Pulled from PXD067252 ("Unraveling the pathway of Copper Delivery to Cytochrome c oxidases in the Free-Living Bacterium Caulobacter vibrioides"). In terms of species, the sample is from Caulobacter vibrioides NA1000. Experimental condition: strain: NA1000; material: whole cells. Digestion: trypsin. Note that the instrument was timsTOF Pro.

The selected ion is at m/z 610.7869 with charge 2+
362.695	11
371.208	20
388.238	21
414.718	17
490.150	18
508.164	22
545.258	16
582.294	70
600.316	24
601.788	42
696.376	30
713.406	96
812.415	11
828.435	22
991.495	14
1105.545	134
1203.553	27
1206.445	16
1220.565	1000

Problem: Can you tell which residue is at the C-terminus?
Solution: The residue is arginine (R).

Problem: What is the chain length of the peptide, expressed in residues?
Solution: It has 10 residues.

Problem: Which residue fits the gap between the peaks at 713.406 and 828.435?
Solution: A gap of 115.029 fits aspartate (D), residue mass 115.027.

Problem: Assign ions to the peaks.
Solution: 371.208 (y3-NH3), 388.238 (y3), 414.718 (y7 2+), 490.150 (b4-H2O), 508.164 (b4), 600.316 (y5), 601.788 (parent-H2O 2+), 696.376 (y6-NH3), 713.406 (y6), 828.435 (y7), 991.495 (y8), 1105.545 (y9), 1220.565 (parent)

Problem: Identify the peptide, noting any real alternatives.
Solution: DNYDLPDGRR 0.99

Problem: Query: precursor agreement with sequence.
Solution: The calculated value is m/z 610.7864, and the resulting error is +0.9 ppm.

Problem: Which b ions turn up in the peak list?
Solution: b4.